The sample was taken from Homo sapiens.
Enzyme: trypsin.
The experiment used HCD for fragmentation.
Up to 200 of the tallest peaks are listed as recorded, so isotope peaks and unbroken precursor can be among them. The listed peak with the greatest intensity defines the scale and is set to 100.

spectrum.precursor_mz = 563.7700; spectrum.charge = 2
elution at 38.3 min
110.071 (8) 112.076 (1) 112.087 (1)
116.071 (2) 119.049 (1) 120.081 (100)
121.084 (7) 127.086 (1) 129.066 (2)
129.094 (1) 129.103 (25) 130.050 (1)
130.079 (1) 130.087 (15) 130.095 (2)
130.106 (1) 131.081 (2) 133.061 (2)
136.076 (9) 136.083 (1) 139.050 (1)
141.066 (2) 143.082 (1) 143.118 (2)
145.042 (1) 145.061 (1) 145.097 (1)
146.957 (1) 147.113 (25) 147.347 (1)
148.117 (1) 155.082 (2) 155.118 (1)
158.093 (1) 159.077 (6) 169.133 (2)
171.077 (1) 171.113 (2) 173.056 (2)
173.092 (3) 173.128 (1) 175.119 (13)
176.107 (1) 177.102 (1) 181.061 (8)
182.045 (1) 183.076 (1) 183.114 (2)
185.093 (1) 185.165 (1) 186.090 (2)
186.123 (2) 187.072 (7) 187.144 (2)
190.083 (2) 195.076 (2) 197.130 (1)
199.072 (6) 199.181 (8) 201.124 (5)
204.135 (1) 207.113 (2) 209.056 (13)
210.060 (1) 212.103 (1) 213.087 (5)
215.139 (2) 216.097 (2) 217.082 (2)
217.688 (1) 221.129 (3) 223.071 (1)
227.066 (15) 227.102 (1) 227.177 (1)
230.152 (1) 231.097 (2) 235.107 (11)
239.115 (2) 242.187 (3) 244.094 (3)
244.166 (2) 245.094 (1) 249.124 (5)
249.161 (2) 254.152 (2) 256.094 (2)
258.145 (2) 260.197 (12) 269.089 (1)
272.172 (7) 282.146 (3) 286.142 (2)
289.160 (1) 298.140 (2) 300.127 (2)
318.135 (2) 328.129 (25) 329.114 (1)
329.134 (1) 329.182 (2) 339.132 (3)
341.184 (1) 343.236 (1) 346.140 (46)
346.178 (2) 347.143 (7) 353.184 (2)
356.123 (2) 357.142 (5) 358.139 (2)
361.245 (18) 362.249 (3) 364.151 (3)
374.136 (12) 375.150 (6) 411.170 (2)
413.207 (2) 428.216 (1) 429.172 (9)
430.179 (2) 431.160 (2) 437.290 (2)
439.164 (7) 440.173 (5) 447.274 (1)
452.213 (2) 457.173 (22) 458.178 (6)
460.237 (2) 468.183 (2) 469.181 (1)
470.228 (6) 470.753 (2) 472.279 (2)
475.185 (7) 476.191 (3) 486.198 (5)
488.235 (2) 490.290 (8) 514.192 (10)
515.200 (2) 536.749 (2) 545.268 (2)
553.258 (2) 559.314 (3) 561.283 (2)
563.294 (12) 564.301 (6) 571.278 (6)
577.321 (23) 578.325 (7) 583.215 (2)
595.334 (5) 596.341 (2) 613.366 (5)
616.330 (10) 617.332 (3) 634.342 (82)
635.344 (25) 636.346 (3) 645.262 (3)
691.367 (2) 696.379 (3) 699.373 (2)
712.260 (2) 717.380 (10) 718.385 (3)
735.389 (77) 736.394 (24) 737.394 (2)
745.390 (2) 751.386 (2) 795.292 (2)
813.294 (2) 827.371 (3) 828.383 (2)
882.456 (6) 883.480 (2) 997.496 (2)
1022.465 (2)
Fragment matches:
147.113: y_1
260.197: y_2
361.245: y_3
490.290: y_4
577.321: y_5
634.342: y_6
735.389: y_7
882.456: y_8
129.103: y_1-H2O
130.087: y_1-NH3
242.187: y_2-H2O
343.236: y_3-H2O
472.279: y_4-H2O
559.314: y_5-H2O
616.330: y_6-H2O
717.380: y_7-H2O
227.066: b_2-H2O
374.136: b_3-H2O
475.185: b_4-H2O
217.082: a_2
364.151: a_3
131.081: internal-TG-CO
141.066: internal-TG-H2O
145.061: internal-GS
159.077: internal-TG
187.144: internal-TL-CO
197.130: internal-TL-H2O
213.087: internal-ET-H2O
215.139: internal-TL
221.129: internal-FT-CO
231.097: internal-ET
249.124: internal-FT
375.150: internal-TGSE
120.081: imm(F)
121.084: imm(F) isotope
148.117: y_1 isotope
362.249: y_3 isotope
476.191: b_4-H2O isotope
578.325: y_5 isotope
617.332: y_6-H2O isotope
635.344: y_6 isotope
636.346: y_6 2nd isotope
718.385: y_7-H2O isotope
736.394: y_7 isotope
737.394: y_7 2nd isotope
Possible peptides:
  EN(+0.98)FTGSETLK (prob. 0.99)
Chemical formula: C48H75N11O20; Share of listed intensity explained: 56%; Bonds covered: 8 of 9; Order taken from the database: E1-N2